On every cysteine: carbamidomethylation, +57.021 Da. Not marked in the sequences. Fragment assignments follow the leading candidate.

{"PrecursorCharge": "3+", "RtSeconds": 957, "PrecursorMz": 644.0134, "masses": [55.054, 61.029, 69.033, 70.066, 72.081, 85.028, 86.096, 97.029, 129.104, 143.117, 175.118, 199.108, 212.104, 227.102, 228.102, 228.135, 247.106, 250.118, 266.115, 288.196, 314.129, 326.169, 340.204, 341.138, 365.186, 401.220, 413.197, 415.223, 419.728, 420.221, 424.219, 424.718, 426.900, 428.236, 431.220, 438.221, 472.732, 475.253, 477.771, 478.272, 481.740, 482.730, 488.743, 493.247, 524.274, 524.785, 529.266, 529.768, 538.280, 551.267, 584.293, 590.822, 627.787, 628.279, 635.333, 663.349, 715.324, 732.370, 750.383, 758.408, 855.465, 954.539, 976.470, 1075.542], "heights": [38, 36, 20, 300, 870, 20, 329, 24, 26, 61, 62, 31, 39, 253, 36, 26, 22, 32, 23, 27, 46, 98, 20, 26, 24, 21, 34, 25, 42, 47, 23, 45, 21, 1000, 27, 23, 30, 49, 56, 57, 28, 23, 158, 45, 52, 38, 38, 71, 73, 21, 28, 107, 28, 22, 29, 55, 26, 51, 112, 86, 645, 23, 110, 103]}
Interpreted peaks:
175.118: y1
288.196: y2
758.408: y6
855.465: y7
428.236: y7^2+
954.539: y8
477.771: y8^2+
590.822: y10^2+
228.135: b2
365.186: b3
493.247: b4
663.349: b6
750.383: b7
424.219: b8^2+
976.470: b9
488.743: b9^2+
1075.542: b10
538.280: b10^2+
419.728: y7-17^2+
732.370: b7-18
415.223: b8-18^2+
529.266: b10-18^2+
529.768: b10-17^2+
199.108: int. PE-28
227.102: int. PE
326.169: int. PEV
70.066: P immonium
72.081: V immonium
86.096: L/I immonium
478.272: y8^2+ iso1
Sequence: INHQGLSPEVPNENLLR
Chance of being right: 0.99
Close rivals: -
Calculated monoisotopic mass: 1929.0068 Da
Share of listed intensity explained: 82%
Measured neutral mass: 1929.018 Da
Termini: one end was not made by the enzyme

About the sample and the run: The material is from Capra hircus. Peptides were produced with trypsin as the protease.